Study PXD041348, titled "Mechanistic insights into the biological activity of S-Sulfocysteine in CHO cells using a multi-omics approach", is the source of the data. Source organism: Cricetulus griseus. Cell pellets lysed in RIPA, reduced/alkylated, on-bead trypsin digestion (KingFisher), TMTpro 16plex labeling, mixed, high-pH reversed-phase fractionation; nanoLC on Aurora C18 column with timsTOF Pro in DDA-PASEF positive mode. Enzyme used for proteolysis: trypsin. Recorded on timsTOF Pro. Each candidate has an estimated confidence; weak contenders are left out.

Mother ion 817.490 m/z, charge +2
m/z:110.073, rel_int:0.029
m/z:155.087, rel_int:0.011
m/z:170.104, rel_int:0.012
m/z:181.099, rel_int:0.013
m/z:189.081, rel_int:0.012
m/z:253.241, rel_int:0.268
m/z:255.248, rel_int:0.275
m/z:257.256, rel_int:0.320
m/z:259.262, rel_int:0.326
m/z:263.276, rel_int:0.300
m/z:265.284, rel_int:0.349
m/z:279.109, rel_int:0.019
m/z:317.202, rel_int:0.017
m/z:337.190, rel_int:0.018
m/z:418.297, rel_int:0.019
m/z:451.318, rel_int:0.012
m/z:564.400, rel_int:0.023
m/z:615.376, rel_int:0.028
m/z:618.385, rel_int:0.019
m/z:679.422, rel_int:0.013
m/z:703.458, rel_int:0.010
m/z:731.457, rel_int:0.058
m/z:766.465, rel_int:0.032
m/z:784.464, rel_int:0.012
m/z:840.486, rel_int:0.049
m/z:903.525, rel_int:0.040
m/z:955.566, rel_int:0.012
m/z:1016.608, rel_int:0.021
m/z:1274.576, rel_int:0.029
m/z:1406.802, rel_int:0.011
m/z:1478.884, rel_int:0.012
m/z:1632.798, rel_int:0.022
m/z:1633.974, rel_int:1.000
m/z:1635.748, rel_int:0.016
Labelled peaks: 110.073 = immonium H; 418.297 = b1; 451.318 = y1; 564.400 = y2; 618.385 = b3; 679.422 = y3; 731.457 = b4; 766.465 = y4; 903.525 = y5; 955.566 = b6; 1016.608 = y6; 1633.974 = prec
First choice: [+304.2071]-LAELHSDLK[+304.2071] [90%]
Modifications: a TMTpro tag on the N-terminus and a TMTpro tag on K9; Molecular formula: C61[13C]14H126N14[15N]4O21; Theoretical neutral mass: 1632.9696 Da; Intensity explained: 38%; Backbone bonds with an ion: 7 of 8; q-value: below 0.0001; Observed mass: 1632.965 Da